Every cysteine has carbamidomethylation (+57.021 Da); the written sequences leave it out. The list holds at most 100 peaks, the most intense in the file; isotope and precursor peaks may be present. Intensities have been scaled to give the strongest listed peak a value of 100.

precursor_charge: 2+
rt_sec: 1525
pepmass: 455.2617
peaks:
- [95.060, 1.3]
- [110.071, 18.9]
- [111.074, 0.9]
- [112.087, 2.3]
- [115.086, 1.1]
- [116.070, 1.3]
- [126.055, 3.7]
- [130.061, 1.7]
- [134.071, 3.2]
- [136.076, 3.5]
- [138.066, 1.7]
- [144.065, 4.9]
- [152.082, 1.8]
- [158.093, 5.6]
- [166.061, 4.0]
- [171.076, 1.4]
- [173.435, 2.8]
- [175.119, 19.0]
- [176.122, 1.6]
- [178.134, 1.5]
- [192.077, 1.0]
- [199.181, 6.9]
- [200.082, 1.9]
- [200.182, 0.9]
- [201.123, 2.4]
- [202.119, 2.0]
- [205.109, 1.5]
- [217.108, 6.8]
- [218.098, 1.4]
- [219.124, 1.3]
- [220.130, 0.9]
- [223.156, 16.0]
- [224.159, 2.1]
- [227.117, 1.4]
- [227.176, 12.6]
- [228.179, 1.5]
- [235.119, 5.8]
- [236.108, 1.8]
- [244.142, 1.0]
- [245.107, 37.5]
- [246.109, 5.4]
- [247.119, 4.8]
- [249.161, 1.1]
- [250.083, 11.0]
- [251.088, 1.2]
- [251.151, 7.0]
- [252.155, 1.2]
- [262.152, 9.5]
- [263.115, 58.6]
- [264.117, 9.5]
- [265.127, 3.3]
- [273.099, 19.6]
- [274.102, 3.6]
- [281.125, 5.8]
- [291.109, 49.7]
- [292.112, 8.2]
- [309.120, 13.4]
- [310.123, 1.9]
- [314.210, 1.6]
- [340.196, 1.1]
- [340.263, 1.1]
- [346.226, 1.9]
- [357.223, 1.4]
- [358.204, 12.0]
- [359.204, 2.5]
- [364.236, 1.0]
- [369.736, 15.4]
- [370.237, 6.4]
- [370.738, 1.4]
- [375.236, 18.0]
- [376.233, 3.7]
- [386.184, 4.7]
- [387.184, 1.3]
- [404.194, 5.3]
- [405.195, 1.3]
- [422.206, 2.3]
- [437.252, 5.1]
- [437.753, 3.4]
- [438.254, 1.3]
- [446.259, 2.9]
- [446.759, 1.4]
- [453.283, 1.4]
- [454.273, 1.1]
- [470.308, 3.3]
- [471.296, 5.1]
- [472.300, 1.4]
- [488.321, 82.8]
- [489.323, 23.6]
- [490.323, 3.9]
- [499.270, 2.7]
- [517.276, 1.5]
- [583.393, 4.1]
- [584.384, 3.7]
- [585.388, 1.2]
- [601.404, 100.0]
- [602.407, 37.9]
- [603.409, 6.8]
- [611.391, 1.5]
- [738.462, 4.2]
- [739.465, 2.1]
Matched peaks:
110.071,immonium H
111.074,immonium H M+1
112.087,immonium R-NH3
144.065,a1
158.093,y1-NH3
175.119,y1
176.122,y1 M+1
199.181,internal IL-CO
200.182,internal IL-CO M+1
201.123,internal LS
223.156,internal HI-CO
224.159,internal HI-CO M+1
227.176,internal IL
228.179,internal IL M+1
244.142,y2-H2O
251.151,internal HI
252.155,internal HI M+1
262.152,y2
281.125,a2
291.109,b2-H2O
292.112,b2-H2O M+1
309.120,b2
310.123,b2 M+1
314.210,internal LLS
340.263,internal ILL
357.223,y3-H2O
364.236,internal HIL
369.736,y6++
370.237,y6++ M+1
370.738,y6++ M+2
375.236,y3
404.194,b3-H2O
405.195,b3-H2O M+1
422.206,b3
446.259,parent-H2O++
446.759,parent-H2O++ M+1
470.308,y4-H2O
471.296,y4-NH3
472.300,y4-NH3 M+1
488.321,y4
489.323,y4 M+1
490.323,y4 M+2
517.276,b4-H2O
583.393,y5-H2O
584.384,y5-NH3
585.388,y5-NH3 M+1
601.404,y5
602.407,y5 M+1
603.409,y5 M+2
738.462,y6
739.465,y6 M+1
Top hit: (ac)-EHILLSR
P(correct): 90%
Modifications: acetylation on the N-terminus | Error: +1.0 ppm | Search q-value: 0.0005 | Species: Fusobacterium nucleatum | Order taken from the database: none

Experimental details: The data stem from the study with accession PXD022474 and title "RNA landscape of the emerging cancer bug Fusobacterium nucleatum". Sample: Fusobacterium nucleatum subsp. nucleatum ATCC 23726. Experimental condition: strain: ATCC 23726. The protein sample was treated with trypsin for digestion. Precursors were fragmented using HCD; instrument: Orbitrap Fusion.